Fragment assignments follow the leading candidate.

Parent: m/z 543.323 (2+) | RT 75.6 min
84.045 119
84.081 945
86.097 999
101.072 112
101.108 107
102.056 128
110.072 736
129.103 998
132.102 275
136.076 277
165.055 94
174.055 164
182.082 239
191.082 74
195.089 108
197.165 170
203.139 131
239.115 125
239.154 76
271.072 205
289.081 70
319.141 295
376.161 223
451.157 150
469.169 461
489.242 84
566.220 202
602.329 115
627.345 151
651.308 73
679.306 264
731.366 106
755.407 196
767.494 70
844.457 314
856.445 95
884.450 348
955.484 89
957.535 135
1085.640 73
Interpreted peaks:
  182.082 y1
  319.141 y2
  376.161 y3
  489.242 y4
  602.329 y5
  731.366 y6
  844.457 y7
  957.535 y8
  767.494 b7
  101.108 a1
  1085.640 precursor
  84.045 E-H2O immonium
  84.081 K-NH3 immonium
  86.097 L/I immonium
  102.056 E immonium
  110.072 H immonium
  136.076 Y immonium
Assignment: KLLELLGHY - 99%
Formula: C52H84N12O13
Theoretical neutral mass: 1084.6281 Da
Share of listed intensity explained: 52%
From protein: Probable ATP-dependent RNA helicase DDX46 (DDX46, Q7L014)
Protein's organism: Homo sapiens
Order not fixed by the main ion series: none

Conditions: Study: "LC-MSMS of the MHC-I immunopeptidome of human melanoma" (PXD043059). Derived from Homo sapiens. Conditions of this sample: extract: MHC class I immunoprecipitated peptides. The peptides went into the measurement without being digested by a protease. Acquisition instrument: orbitrap.